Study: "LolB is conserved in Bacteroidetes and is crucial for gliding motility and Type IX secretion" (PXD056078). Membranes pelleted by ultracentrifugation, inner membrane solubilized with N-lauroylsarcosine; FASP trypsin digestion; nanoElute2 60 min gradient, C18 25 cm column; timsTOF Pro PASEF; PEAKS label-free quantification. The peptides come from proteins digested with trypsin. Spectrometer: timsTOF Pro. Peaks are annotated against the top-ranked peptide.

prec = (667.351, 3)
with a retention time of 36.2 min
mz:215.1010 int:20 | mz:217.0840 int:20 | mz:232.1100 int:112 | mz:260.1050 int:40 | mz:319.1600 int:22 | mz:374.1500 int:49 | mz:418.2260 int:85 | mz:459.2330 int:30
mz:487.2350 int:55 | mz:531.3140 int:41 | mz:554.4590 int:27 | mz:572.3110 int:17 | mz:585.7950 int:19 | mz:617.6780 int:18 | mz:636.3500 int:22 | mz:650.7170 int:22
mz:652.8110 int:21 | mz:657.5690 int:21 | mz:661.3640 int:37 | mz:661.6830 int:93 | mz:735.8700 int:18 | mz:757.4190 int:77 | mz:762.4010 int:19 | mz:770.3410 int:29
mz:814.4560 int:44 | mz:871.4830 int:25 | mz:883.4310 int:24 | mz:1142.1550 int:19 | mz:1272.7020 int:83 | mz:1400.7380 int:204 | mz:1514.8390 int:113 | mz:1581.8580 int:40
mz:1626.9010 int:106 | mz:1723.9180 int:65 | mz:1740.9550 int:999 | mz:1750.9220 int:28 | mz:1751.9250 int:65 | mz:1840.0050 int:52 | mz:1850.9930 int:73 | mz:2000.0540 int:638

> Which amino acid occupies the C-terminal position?
It is lysine (K).

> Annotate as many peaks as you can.
319.1600 [y3 +DGK]; 418.2260 [y4 +V]; 531.3140 [y5 +I]; 636.3500 [y12^2]; 1400.7380 [y13 +E]; 757.4190 [y14^2 +L]; 1626.9010 [y15 +L]; 1740.9550 [y16 +N]; 1840.0050 [y17 +V]; 260.1050 [b2 +C[Carbamidomethyl]V]; 374.1500 [b3 +N]; 487.2350 [b4 +L]; 585.7950 [b10^2]; 1723.9180 [y16-NH3]; 232.1100 [a2]; 661.6830 [precursor-NH3^3]; 2000.0540 [precursor]; 215.1010 [internal-VD]

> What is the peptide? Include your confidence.
C[Carbamidomethyl]VNLLERPTSGEIIVDGK
Conf.: 99%

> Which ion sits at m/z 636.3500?
m/z 636.3500 is labelled y12^2, which refers to the last 12 residues (RPTSGEIIVDGK), charge 2+.

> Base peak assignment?
It is y16 at m/z 1740.9550: the last 16 residues (NLLERPTSGEIIVDGK), charge 1+.